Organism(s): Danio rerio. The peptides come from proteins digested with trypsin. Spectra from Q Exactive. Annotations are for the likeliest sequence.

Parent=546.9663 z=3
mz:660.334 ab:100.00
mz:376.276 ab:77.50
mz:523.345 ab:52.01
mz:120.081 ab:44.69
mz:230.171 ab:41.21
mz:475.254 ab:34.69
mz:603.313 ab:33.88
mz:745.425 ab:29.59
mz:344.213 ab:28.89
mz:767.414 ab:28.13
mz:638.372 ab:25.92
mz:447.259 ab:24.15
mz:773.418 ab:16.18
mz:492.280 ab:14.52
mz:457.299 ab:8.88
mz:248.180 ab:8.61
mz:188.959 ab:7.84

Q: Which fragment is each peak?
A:
mz,ion
120.081,imm. F
230.171,cleaved tag
344.213,b1
376.276,y1
447.259,a2
475.254,b2
523.345,y2
603.313,b3
638.372,y3
660.334,b4
745.425,a5
767.414,y4
773.418,b5

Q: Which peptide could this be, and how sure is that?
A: (tmt)-NMQGLVEDFK(tmt), probability 99%